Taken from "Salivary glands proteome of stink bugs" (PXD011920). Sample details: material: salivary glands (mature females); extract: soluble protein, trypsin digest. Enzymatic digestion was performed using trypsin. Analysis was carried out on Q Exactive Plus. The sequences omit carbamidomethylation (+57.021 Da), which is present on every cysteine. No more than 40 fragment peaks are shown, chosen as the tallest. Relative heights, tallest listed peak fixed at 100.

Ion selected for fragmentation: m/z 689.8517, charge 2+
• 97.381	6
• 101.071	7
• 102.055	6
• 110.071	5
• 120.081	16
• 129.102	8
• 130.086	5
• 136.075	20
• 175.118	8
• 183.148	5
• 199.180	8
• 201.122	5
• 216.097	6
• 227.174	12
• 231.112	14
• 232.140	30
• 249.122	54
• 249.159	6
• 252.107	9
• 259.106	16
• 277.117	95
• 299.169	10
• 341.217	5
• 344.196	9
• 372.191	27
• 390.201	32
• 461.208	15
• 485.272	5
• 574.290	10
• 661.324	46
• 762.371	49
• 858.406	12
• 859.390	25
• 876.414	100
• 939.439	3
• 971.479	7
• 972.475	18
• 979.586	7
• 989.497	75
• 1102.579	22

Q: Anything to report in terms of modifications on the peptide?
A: None to report.

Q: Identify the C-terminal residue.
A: Arginine (R).

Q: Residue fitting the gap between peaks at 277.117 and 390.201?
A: With a residue mass of 113.084, leucine or isoleucine (L/I) matches the gap of 113.084.

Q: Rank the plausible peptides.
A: EFILNTSINDGR
ID confidence: firm

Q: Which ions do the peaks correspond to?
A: 876.414 -> y8 | 277.117 -> b2 | 989.497 -> y9 | 249.122 -> a2 | 762.371 -> y7 | 661.324 -> y6 | 390.201 -> b3 | 232.140 -> y2 | 372.191 -> b3-18 | 859.390 -> y8-17 | 1102.579 -> y10 | 972.475 -> y9-17 | 120.081 -> imm F | 259.106 -> b2-18 | 461.208 -> y4 | 227.174 -> IL internal | 858.406 -> y8-18 | 574.290 -> y5 | 175.118 -> y1 | 199.180 -> IL-28 internal | 971.479 -> y9-18 | 102.055 -> a1 | 216.097 -> NT internal | 485.272 -> b4-18 | 201.122 -> SI internal | 341.217 -> ILN internal